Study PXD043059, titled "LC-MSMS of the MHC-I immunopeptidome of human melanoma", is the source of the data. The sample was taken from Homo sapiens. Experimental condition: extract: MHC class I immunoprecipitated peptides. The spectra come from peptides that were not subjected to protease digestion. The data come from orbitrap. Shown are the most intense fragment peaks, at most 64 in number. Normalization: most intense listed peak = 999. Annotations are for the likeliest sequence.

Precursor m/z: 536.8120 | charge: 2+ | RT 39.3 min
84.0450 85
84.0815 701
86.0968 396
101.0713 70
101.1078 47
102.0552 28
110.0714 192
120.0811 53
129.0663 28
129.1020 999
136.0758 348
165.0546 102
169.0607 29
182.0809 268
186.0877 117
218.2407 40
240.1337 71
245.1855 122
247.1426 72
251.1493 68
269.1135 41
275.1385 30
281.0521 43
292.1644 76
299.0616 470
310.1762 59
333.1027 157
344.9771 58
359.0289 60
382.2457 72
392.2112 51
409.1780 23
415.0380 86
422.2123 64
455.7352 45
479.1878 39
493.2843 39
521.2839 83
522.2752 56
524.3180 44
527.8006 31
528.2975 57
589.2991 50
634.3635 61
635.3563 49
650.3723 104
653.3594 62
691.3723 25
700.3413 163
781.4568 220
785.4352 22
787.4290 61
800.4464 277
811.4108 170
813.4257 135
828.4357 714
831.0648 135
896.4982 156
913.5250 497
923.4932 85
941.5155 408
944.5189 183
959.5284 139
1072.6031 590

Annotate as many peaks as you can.
- 245.19: y2
- 382.25: y3
- 524.32: y5
- 653.36: y6
- 781.46: y7
- 944.52: y8
- 292.16: b2
- 691.37: b6
- 828.44: b7
- 941.52: b8
- 635.36: y6-H2O
- 275.14: b2-NH3
- 811.41: b7-NH3
- 101.11: a1
- 913.53: a8
- 527.80: precursor-H2O 2+
- 528.30: precursor-NH3 2+
- 84.05: imm(E-H2O)
- 84.08: imm(K-NH3)
- 86.10: imm(L/I)
- 102.06: imm(E)
- 110.07: imm(H)
- 136.08: imm(Y)

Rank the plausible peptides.
#1 KYKEAAHLL (confidence 0.99)